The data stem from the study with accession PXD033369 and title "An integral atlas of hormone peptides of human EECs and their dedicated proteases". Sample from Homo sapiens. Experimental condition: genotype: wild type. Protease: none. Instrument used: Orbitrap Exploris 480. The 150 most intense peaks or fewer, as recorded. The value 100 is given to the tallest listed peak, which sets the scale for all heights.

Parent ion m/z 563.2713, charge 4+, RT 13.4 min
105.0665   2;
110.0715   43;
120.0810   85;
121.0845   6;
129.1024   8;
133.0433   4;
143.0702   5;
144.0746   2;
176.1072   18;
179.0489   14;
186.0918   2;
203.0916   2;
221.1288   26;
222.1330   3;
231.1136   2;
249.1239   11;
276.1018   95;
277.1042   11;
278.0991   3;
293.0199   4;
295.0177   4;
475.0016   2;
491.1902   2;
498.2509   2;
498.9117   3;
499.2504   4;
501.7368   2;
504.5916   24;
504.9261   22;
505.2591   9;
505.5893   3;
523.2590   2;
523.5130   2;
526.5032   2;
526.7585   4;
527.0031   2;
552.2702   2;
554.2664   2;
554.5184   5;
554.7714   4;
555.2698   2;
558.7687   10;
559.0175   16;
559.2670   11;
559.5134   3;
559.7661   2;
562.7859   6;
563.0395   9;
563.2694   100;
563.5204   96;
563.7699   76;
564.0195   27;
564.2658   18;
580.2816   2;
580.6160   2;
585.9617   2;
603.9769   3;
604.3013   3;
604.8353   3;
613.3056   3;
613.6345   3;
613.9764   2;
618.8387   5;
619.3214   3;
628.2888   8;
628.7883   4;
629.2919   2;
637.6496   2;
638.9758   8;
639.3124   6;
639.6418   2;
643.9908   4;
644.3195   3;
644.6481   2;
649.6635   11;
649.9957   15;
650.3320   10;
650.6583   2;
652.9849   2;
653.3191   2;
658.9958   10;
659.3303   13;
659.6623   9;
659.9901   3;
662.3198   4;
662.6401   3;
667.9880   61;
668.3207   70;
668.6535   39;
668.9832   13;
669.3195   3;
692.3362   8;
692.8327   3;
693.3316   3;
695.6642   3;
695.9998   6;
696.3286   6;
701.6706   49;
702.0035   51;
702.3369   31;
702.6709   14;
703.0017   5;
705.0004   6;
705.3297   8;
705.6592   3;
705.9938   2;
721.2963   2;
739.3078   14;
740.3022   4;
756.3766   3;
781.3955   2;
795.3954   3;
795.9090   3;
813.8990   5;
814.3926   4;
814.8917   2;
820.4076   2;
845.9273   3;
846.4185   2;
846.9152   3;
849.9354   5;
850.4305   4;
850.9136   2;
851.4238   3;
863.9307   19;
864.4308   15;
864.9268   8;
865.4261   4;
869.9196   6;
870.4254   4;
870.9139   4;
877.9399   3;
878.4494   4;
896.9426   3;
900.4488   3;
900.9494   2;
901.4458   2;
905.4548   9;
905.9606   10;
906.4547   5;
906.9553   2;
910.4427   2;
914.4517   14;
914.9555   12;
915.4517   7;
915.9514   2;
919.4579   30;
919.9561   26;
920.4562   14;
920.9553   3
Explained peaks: 179.0489 (y1 +C(+57.02)), 276.1018 (y2 +P), 628.2888 (y10(2+)), 692.3362 (y11(2+) +K), 756.3766 (y12(2+) +K), 504.5916 (y12(3+)), 813.8990 (y13(2+) +D), 877.9399 (y14(2+) +K), 638.9758 (y15(3+) +C(+57.02)), 667.9880 (y16(3+) +S), 701.6706 (y17(3+) +T), 526.5032 (y17(4+)), 249.1239 (b2 +FT), 739.3078 (b6), 498.2509 (b8(2+) +KK), 619.3214 (b10(2+) +EI), 869.9196 (b14(2+)), 580.2816 (b14(3+)), 919.4579 (b15(2+) +V), 613.3056 (b15(3+)), 658.9958 (b16(3+) +H), 231.1136 (b2-18), 721.2963 (b6-18), 554.2664 (b9-17(2+)), 910.4427 (b15-18(2+)), 221.1288 (a2), 558.7687 (precursor-18(4+)), 559.0175 (precursor-17(4+)), 563.2694 (precursor(4+)), 491.1902 (int(SC(+57.02)KD)), 110.0715 (immonium H), 120.0810 (immonium F), 133.0433 (immonium C(cam)), 121.0845 (immonium F iso1), 222.1330 (a2 iso1), 277.1042 (y2 iso1), 504.9261 (y12(3+) iso1), 505.2591 (y12(3+) iso2), 505.5893 (y12(3+) iso3), 526.7585 (y17(4+) iso1), 559.2670 (precursor-17(4+) iso1), 559.5134 (precursor-17(4+) iso2), 559.7661 (precursor-17(4+) iso3), 563.5204 (precursor(4+) iso1), 563.7699 (precursor(4+) iso2), 564.0195 (precursor(4+) iso3), 580.6160 (b14(3+) iso1), 613.6345 (b15(3+) iso1), 628.7883 (y10(2+) iso1), 629.2919 (y10(2+) iso2), 639.3124 (y15(3+) iso1), 639.6418 (y15(3+) iso2), 659.3303 (b16(3+) iso1), 659.6623 (b16(3+) iso2), 668.3207 (y16(3+) iso1), 668.6535 (y16(3+) iso2), 668.9832 (y16(3+) iso3), 692.8327 (y11(2+) iso1), 693.3316 (y11(2+) iso2), 702.0035 (y17(3+) iso1), 702.3369 (y17(3+) iso2), 702.6709 (y17(3+) iso3), 870.4254 (b14(2+) iso1), 878.4494 (y14(2+) iso1), 919.9561 (b15(2+) iso1), 920.4562 (b15(2+) iso2), 920.9553 (b15(2+) iso3)
Top hit: FTSC(+57.02)KDKKEIRAC(+57.02)NVHPC(+57.02) [secure]
Modifications: carbamidomethylation on C4, carbamidomethylation on C13 and carbamidomethylation on C18
Elemental formula: C93H152N30O29S3
Source protein: Spondin-1 (SPON1, Q9HCB6)
Protein positions: 790-807
Organism: Homo sapiens
Neutral mass: 2249.056 Da
Order taken from the database: E9-I10, R11-N14